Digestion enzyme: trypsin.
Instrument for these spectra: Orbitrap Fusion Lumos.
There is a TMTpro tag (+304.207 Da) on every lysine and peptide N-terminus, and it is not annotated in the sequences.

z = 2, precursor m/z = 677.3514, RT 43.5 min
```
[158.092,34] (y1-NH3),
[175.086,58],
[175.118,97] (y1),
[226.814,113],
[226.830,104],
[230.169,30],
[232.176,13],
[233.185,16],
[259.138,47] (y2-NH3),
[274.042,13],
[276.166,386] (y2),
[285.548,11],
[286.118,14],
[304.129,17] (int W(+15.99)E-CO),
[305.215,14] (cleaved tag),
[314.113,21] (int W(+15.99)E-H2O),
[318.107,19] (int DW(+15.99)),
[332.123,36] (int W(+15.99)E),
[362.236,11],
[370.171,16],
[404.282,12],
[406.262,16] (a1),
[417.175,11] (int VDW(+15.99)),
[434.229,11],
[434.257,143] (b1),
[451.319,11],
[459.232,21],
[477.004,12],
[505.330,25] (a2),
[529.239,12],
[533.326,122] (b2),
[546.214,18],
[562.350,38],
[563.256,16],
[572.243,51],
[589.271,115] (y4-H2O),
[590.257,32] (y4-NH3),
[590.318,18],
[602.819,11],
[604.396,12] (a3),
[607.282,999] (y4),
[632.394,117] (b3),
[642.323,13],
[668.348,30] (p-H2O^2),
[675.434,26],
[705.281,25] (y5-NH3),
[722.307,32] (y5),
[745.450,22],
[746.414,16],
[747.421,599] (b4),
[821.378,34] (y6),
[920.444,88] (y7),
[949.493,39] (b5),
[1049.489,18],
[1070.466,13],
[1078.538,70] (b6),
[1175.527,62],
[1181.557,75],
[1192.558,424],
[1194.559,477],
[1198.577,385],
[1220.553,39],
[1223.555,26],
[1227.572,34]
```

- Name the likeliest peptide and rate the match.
  EVVDW(+15.99)ETR (confidence 0.90)

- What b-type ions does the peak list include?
  b1, b2, b3, b4, b5 and b6.

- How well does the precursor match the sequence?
  A theoretical m/z of 677.3521 puts the error at -1.1 ppm.

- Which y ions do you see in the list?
  y1, y2, y4, y5, y6 and y7.

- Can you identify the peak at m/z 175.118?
  m/z 175.118 is labelled y1, which refers to the last residue (R), charge 1+.